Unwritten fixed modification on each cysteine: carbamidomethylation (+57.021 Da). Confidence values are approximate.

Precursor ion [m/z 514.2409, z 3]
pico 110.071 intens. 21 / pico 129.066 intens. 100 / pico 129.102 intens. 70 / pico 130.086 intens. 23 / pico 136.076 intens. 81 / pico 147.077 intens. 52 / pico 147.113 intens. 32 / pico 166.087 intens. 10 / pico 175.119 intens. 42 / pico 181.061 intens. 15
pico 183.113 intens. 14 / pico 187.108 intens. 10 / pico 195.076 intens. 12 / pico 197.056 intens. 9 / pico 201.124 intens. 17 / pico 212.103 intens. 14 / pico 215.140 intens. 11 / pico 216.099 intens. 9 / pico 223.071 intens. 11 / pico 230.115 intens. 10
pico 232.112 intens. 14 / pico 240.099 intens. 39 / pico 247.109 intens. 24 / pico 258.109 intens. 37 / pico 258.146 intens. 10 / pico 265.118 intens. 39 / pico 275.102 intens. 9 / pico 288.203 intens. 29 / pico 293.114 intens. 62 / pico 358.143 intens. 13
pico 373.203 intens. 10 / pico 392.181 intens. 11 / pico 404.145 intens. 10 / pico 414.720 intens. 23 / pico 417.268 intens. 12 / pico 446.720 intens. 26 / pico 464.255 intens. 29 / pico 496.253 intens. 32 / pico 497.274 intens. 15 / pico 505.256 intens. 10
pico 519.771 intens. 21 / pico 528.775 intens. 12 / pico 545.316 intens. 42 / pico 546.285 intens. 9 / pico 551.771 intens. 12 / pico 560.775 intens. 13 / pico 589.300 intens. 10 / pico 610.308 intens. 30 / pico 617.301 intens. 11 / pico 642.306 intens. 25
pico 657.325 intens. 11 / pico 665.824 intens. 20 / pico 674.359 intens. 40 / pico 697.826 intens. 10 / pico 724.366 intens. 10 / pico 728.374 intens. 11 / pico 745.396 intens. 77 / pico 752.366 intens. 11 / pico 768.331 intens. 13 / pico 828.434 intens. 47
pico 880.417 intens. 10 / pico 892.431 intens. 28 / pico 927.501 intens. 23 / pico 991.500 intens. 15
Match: [Acetyl]-SQYEVM[Oxidation]AEQNRK
Confidence: probable
Calculated monoisotopic mass: 1539.6988 Da; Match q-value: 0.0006; Order not fixed by the main ion series: S1-Q2, Q9-R11
Peaks accounted for: 147.113 y(1), 545.316 y(4), 674.359 y(5), 745.396 y(6), 373.203 y(6)^2, 892.431 y(7), 446.720 y(7)^2, 991.500 y(8), 496.253 y(8)^2, 560.775 y(9)^2, 642.306 y(10)^2, 258.109 b(2), 129.102 y(1)-18, 130.086 y(1)-17, 728.374 y(6)-17, 828.434 y(7)-64, 414.720 y(7)-64^2, 927.501 y(8)-64, 464.255 y(8)-64^2, 528.775 y(9)-64^2, 551.771 y(9)-18^2, 610.308 y(10)-64^2, 697.826 y(11)-17^2, 240.099 b(2)-18, 404.145 b(3)-17, 230.115 a(2), 392.181 internal-YEV, 136.076 immonium Y

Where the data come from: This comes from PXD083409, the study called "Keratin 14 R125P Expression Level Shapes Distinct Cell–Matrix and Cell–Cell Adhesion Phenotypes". Taxon: Homo sapiens. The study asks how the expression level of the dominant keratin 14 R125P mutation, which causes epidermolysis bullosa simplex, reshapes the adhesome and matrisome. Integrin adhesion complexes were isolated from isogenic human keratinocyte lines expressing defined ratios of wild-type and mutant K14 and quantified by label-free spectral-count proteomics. The sample: material: integrin adhesion complexes from keratinocytes; time: 72 h culture; extract: DTBP-crosslinked integrin adhesion complex isolation, in-gel trypsin digestion. Protease: trypsin. What were the spectra measured on? Q Exactive HF.